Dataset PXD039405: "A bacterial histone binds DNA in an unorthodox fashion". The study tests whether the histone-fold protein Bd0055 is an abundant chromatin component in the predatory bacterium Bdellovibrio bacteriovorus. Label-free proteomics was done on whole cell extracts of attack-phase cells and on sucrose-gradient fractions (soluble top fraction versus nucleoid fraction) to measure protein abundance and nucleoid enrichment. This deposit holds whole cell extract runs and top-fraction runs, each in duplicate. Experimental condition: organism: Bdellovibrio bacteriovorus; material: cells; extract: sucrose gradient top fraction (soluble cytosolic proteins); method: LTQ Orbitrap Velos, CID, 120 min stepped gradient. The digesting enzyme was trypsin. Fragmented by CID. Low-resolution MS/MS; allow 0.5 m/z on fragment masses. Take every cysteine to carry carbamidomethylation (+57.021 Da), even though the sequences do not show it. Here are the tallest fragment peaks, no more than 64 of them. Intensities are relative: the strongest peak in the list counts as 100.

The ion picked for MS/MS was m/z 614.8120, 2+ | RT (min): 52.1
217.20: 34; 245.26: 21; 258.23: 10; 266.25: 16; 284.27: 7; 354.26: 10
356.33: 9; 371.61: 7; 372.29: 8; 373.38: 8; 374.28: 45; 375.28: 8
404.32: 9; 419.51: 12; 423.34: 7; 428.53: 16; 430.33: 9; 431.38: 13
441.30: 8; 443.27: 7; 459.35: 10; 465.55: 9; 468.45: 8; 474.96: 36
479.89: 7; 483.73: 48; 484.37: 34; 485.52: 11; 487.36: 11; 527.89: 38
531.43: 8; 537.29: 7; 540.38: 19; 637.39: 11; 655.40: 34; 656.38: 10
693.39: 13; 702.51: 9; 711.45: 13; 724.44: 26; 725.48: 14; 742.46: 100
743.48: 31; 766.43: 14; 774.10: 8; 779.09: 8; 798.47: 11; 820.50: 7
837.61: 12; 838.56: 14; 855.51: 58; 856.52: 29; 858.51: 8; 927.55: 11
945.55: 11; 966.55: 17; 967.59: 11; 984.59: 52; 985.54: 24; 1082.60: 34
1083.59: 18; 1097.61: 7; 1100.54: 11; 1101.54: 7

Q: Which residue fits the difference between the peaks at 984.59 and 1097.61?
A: The residue matching the gap of 113.02 is leucine or isoleucine (L/I), residue mass 113.08.

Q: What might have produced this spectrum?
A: MLEISHSFHK (confidence 99%)

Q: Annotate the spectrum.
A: 742.46 = y6+, 855.51 = y7+, 984.59 = y8+, 374.28 = b3+, 217.20 = a2+, 655.40 = y5+, 1082.60 = b9+, 743.48 = y6+ iso1, 856.52 = y7+ iso1, 724.44 = y6-H2O+, 985.54 = y8+ iso1, 245.26 = b2+, 1083.59 = b9+ iso1, 966.55 = y8-H2O+, 266.25 = y2-H2O+, 428.53 = y7++, 725.48 = y6-H2O+ iso1, 693.39 = b6-H2O+, 711.45 = b6+, 431.38 = y3+, 927.55 = b8-H2O+, 637.39 = y5-H2O+, 487.36 = b4+, 945.55 = b8+, 798.47 = b7+, 459.35 = a4+, 656.38 = y5+ iso1, 356.33 = b3-H2O+ or b6++, 375.28 = b3+ iso1, 284.27 = y2+, 1097.61 = y9+

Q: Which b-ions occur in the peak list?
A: b2, b3, b4, b6, b7, b8 and b9.

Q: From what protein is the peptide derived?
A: Glucose-6-phosphate isomerase (B9G79_14760, A0A1Z3NBC0, Bdellovibrio bacteriovorus), residues 1 to 10.